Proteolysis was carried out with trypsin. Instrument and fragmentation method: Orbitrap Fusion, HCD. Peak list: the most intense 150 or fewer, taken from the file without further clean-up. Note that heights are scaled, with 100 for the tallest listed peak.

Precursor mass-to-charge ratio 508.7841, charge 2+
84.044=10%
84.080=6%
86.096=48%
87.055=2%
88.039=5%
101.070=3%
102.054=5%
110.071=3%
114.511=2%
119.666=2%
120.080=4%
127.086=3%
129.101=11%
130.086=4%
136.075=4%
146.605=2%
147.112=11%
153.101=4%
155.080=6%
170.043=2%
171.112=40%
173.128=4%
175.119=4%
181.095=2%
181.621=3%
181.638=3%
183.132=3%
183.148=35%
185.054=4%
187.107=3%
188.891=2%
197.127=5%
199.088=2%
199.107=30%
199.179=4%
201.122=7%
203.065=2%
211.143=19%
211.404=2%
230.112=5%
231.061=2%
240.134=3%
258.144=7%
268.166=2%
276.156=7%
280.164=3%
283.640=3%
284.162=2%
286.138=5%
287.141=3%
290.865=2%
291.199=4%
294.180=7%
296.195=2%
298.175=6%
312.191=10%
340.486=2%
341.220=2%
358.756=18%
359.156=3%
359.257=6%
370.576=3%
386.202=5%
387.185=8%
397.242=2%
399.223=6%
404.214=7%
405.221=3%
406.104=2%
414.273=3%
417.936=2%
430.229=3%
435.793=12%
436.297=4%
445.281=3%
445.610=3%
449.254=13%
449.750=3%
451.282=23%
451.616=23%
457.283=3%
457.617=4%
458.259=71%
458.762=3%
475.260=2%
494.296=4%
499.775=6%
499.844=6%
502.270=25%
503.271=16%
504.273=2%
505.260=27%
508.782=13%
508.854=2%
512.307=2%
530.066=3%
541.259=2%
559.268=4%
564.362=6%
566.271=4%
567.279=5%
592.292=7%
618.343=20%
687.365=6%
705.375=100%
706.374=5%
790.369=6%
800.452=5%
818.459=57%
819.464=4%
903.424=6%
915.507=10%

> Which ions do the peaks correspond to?
147.11 is y1 +K, 276.16 is y2 +E, 404.21 is y3 +Q, 505.26 is y4 +T, 618.34 is y5 +L, 705.38 is y6 +S, 818.46 is y7 +L, 915.51 is y8 +P, 458.26 is y8++, 199.11 is b2 +TP, 312.19 is b3 +L, 399.22 is b4 +S, 512.31 is b5 +L, 129.10 is y1-H2O, 130.09 is y1-NH3, 258.14 is y2-H2O, 386.20 is y3-H2O, 387.19 is y3-NH3, 687.37 is y6-H2O, 800.45 is y7-H2O, 449.25 is y8-H2O++, 449.75 is y8-NH3++, 181.10 is b2-H2O, 294.18 is b3-H2O, 494.30 is b5-H2O, 171.11 is a2, 499.78 is parent-H2O++, 508.78 is parent++, 173.13 is internal LS-CO, 183.15 is internal PL-CO, 201.12 is internal LS, 211.14 is internal PL, 230.11 is internal TQ, 280.16 is internal PLS-H2O, 298.18 is internal PLS, 359.16 is internal TQE, 430.23 is internal SLTQ, 84.04 is imm. E-H2O, 84.08 is imm. K-NH3, 86.10 is imm. L/I, 101.07 is imm. Q, 102.05 is imm. E, 405.22 is y3 M+1, 458.76 is y8++ M+1, 706.37 is y6 M+1, 819.46 is y7 M+1

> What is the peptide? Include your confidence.
TPLSLTQEK (secure)

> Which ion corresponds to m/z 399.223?
The signal at m/z 399.223 is annotated b4: the first 4 residues (TPLS), charge 1+.

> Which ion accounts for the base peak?
It is y6 at m/z 705.375: the last 6 residues (SLTQEK), charge 1+.

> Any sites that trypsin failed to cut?
The peptide contains none.